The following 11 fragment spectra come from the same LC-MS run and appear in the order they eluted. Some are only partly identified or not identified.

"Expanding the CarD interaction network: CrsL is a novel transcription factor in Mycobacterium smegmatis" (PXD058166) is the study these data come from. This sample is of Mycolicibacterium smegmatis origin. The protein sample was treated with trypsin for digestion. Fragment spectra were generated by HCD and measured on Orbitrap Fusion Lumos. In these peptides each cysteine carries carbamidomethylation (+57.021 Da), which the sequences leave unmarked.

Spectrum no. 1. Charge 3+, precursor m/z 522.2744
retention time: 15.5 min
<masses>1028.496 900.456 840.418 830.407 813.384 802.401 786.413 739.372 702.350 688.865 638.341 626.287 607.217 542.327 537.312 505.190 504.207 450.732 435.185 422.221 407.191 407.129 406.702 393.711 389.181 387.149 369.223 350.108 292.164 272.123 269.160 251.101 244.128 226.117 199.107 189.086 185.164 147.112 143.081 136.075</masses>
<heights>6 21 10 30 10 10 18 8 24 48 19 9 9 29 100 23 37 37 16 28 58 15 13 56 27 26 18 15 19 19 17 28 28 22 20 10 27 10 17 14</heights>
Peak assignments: y(3) +PPR = 369.223; y(5) +PA = 537.312; y(5)++ = 269.160; y(11)++ = 638.341; y(12)++ +T = 688.865; b(2) +ST = 189.086; b(7) = 802.401; b(9) +PE = 1028.496; b(3)-H2O = 272.123
Best candidate: STTLDRQPEPAPPR (confidence 90%)
PTMs: none | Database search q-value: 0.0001

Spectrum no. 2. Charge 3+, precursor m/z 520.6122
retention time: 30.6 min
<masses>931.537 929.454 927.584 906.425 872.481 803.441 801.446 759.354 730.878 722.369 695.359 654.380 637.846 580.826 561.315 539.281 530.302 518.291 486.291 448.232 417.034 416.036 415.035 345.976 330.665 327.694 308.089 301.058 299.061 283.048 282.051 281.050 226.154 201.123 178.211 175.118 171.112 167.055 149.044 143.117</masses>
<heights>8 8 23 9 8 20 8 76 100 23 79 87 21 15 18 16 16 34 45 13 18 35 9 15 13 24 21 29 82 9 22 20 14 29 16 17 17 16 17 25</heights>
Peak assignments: y(1) +R = 175.118; y(3) +CI = 448.232; y(4) +L = 561.315; y(6) +EI = 803.441; y(7) +K = 931.537; y(9)++ +GA = 530.302; y(10)++ +T = 580.826; y(11)++ +N = 637.846; y(12)++ +D = 695.359; y(13)++ +A = 730.878; b(2) +VA = 171.112; y(13)-NH3++ = 722.369; a(2) = 143.117
Best candidate: VADNTGAKEILCIR (confidence 99%)
PTMs: only the fixed ones | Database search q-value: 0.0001
Further peaks fit a co-eluting peptide: CRVNSAAFPAPIEK, charge 3, m/z 520.60; its peaks: y(4) = 486.291; y(6) = 654.380; b(7) = 759.354; y(7) = 801.446; y(8) = 872.481; b(8) = 906.425

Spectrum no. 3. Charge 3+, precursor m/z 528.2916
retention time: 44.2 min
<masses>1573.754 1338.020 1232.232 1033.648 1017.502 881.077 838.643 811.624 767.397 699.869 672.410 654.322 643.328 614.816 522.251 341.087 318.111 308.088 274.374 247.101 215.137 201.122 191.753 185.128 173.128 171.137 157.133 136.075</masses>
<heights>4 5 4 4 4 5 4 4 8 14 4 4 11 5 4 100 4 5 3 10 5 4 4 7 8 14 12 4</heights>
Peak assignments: y(5) = 654.322; y(6) +L = 767.397; y(10)++ = 614.816; y(11)++ +G = 643.328; y(12)++ +L = 699.869; b(2) +AL = 185.128; a(2) = 157.133; Y immonium = 136.075
Best candidate: ALLGFDAKLSQYTR (confidence 90%)
PTMs: none | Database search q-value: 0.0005

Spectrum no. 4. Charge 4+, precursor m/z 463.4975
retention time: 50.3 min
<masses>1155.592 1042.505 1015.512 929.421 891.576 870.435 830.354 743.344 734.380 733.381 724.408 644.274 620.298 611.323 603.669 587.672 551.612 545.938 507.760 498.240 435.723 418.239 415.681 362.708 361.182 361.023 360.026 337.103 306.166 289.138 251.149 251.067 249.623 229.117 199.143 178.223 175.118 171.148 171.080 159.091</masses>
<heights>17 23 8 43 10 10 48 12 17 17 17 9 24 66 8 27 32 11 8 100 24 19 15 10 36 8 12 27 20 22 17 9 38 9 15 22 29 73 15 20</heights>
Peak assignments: y(1) +R = 175.118; y(3) +AD = 361.182; y(4) +H = 498.240; y(4)++ = 249.623; y(5) +L = 611.323; y(5)++ = 306.166; y(6) +L = 724.408; y(6)++ = 362.708; y(13)+++ = 551.612; b(2) +VV = 199.143; a(2) = 171.148; int(LH) = 251.149; W immonium = 159.091
Best candidate: VVWGREWDVLLHADR (confidence 90%)
PTMs: none | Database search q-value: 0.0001
Further peaks fit a co-eluting peptide: IDDPILRVPQLAIHLSDDRK, charge 5, m/z 463.66; its peaks: b(2) = 229.117; y(3) = 418.239; y(5) = 620.298; y(6) = 733.381; y(7) = 870.435

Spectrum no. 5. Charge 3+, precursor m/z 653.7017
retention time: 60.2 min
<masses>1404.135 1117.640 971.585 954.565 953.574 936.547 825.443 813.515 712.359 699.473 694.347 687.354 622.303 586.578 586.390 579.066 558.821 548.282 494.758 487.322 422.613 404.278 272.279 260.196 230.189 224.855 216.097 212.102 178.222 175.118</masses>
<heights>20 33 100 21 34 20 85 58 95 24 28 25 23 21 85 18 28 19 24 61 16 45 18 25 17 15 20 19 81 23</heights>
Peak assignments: y(2) +LK = 260.196; y(4) +NL = 487.322; y(5) +V = 586.390; y(6) +L = 699.473; y(7) +N = 813.515; y(9) +GT = 971.585; b(7) = 712.359; b(8) +L = 825.443; y(9)-H2O = 953.574; y(9)-NH3 = 954.565; y(10)-H2O++ = 558.821; b(7)-H2O = 694.347; int(QS) = 216.097
Best candidate: LPAQSSQLYGTNLVNLLK (confidence 90%)
PTMs: none | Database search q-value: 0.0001

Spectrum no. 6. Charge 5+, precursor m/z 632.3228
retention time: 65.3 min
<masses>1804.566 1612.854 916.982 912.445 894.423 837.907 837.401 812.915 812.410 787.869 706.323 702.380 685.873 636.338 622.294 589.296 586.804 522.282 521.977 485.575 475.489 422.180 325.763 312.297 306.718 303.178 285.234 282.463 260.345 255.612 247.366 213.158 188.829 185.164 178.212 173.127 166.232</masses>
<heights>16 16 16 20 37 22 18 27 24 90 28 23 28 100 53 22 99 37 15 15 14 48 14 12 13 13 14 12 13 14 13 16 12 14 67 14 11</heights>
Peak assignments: y(8)++ = 522.282; y(9)++ +E = 586.804; y(10)++ +V = 636.338; y(11)++ +V = 685.873; b(13)++ = 787.869; b(14)++ +V = 837.401; b(15)++ +N = 894.423; b(14)++ isotope = 837.907
Best candidate: ILDHVWRYDFGGDVNVVESYVSYLRR (confidence 60%); else something else (confidence 40%)

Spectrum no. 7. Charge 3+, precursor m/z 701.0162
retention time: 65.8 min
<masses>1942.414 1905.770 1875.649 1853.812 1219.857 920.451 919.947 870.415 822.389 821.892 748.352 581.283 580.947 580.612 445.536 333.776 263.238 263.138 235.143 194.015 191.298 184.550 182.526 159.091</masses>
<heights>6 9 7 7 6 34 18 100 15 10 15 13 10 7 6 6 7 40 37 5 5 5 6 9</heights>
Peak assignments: y(11)++ = 748.352; y(12)++ +F = 821.892; y(13)++ +P = 870.415; y(13)+++ = 580.612; y(14)++ +V = 919.947; b(2) +VY = 263.138; a(2) = 235.143; W immonium = 159.091; y(13)+++ isotope = 580.947; y(13)+++ 2nd isotope = 581.283; y(12)++ isotope = 822.389; y(14)++ isotope = 920.451
Best candidate: VYVPFGYEWYGYFVRR (confidence 90%)
PTMs: none | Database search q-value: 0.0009

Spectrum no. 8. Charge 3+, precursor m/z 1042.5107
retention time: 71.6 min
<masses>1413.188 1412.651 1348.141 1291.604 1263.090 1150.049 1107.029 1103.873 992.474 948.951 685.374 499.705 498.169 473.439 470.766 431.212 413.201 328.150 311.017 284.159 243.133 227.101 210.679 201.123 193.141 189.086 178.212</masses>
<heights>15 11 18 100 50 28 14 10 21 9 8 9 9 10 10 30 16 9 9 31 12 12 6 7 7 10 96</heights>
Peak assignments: y(15)++ = 948.951; y(16)++ +S = 992.474; y(19)++ +SEV = 1150.049; y(21)++ +PE = 1263.090; y(22)++ +G = 1291.604; y(23)++ +I = 1348.141; y(24)++ +E = 1412.651; b(2) +TS = 189.086; b(4) +LE = 431.212; b(3)-H2O = 284.159; b(4)-H2O = 413.201; int(SL) = 201.123; int(PE) = 227.101; int(LE) = 243.133
Best candidate: TSLEIGPESEVSFATYFNAFPASYWRR (confidence 90%)
PTMs: none | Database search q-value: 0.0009

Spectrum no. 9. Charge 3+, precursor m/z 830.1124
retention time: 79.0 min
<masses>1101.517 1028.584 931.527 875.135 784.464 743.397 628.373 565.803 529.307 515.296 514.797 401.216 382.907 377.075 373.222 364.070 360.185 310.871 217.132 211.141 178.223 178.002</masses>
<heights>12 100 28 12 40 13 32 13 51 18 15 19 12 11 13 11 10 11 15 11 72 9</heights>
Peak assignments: y(5) = 529.307; y(6) +V = 628.373; y(8) +GV = 784.464; y(9) +F = 931.527; y(10) +P = 1028.584; y(10)++ = 514.797; b(7) = 743.397; b(10) +DQD = 1101.517; int(PFGV) = 401.216; y(10)++ isotope = 515.296
Best candidate: VVTVGWTDQDFVLPFGVVPVSAR (confidence 90%)
PTMs: none | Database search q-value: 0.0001

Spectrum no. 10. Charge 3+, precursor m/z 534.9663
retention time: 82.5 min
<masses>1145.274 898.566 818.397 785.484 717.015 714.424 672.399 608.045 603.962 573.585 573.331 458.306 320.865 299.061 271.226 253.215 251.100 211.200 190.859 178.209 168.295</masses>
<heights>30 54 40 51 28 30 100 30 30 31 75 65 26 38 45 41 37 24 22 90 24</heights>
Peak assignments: y(4) = 458.306; y(5) +D = 573.331; y(6) +V = 672.399; y(7) +L = 785.484; y(8) +I = 898.566; b(8) = 818.397; a(2) = 251.100
Best candidate: DYGIGAQILVDLGIR (confidence 90%)
PTMs: none | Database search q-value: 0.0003

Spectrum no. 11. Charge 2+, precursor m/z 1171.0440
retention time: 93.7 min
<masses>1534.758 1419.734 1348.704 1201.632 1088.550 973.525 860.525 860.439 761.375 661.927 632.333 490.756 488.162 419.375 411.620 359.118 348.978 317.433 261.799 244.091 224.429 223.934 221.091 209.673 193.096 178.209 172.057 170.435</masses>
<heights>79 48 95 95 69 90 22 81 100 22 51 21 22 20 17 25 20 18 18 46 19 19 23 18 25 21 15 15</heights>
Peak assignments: y(5) = 632.333; y(6) +E = 761.375; y(7) +V = 860.439; y(8) +L = 973.525; y(9) +D = 1088.550; y(10) +L = 1201.632; y(11) +F = 1348.704; y(12) +A = 1419.734; y(13) +D = 1534.758; b(2) +GY = 221.091; a(2) = 193.096; int(NE) = 244.091; int(NED) = 359.118; int(NEDE) = 488.162
Best candidate: GYNEDEVDAFLDLVENELTR (confidence 99%)
PTMs: none | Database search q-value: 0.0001